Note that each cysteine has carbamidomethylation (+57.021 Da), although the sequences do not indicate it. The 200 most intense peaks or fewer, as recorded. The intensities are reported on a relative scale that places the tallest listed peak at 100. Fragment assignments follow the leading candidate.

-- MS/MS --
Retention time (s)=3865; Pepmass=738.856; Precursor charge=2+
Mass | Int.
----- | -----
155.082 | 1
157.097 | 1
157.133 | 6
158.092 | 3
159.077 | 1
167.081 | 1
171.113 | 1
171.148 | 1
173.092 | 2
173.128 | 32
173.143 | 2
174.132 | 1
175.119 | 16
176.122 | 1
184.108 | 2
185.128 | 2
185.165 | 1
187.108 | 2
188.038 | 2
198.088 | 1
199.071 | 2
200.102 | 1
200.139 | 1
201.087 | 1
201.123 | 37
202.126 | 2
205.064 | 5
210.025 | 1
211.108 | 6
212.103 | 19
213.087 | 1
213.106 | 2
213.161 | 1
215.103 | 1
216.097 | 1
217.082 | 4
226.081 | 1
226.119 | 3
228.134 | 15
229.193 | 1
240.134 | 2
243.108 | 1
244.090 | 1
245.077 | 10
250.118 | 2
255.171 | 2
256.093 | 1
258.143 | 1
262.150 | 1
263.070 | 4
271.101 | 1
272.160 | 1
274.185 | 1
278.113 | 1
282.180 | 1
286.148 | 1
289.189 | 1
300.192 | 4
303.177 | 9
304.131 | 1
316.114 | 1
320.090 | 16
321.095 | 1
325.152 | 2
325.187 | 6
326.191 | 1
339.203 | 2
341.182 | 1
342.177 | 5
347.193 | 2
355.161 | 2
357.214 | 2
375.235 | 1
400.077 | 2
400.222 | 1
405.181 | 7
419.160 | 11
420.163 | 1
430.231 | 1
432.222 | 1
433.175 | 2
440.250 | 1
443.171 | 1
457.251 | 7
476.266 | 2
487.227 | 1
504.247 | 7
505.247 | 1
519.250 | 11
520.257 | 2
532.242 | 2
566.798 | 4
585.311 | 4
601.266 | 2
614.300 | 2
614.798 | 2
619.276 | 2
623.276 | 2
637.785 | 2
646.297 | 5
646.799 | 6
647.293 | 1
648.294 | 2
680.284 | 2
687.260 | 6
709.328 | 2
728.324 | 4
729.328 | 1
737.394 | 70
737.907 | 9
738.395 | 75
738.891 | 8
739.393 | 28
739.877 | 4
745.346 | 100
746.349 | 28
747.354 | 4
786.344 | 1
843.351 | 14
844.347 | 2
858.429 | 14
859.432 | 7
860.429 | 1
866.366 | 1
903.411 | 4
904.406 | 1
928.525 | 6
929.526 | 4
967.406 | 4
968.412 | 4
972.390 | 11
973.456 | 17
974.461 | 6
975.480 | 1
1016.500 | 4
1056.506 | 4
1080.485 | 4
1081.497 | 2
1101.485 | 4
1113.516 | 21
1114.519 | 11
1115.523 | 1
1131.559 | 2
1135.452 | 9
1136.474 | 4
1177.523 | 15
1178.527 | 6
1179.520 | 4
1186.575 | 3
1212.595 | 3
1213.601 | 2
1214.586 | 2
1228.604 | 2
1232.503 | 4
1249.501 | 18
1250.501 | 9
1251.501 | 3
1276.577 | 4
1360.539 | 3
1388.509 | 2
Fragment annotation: 745.346: y6, 201.123: b2, 173.128: a2, 746.349: y6 13C, 1113.516: y10-CH4SO, 973.456: y8, 175.119: y1, 320.090: int GM[Oxidation]D, 1177.523: y10, 858.429: y7, 419.160: int VGM[Oxidation]D, 519.250: y4, 1114.519: y10-CH4SO 13C, 303.177: y2, 859.432: y7 13C, 504.247: b5, 1178.527: y10 13C, 974.461: y8 13C, 205.064: int GM[Oxidation], 747.354: y6 13C2, 217.082: int ES, 1276.577: y11, 300.192: b3, 263.070: int M[Oxidation]D, 728.324: y6-NH3, 158.092: y1-NH3, 648.294: y5, 619.276: b6, 601.266: b6-H2O, 202.126: b2 13C, 433.175: int GM[Oxidation]DI, 357.214: b4, 339.203: b4-H2O, 199.071: int ES-H2O, 520.257: y4 13C, 729.328: y6-NH3 13C, 1115.523: y10-CH4SO 13C2, 440.250: b5-CH4SO, 286.148: y2-NH3, 304.131: int VGM[Oxidation], 185.165: int LV-CO, 860.429: y7 13C2, 432.222: y3, 174.132: a2 13C, 505.247: b5 13C, 420.163: int VGM[Oxidation]D 13C, 176.122: y1 13C, 282.180: b3-H2O, 321.095: int GM[Oxidation]D 13C, 157.097: int VG, 213.161: int LV
Suggested sequence: SLVGM[Oxidation]DIPESEQR, probability 99%
Modifications: oxidation on M5
Chemical formula: C60H101N17O24S
Bonds covered: 11 of 12
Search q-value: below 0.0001
Order not shown by the fragments: S1-L2

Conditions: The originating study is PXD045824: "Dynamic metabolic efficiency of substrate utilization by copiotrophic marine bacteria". The study covers Alteromonas macleodii and Ruegeria pomeroyi DSS-3. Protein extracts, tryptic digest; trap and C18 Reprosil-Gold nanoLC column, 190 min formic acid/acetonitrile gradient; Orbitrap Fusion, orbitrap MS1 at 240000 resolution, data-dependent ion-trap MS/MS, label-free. Conditions of this sample: strain: DSS-3; material: cells; medium: acetate. Digestion enzyme: trypsin. The experiment used Orbitrap Fusion as its mass spectrometer.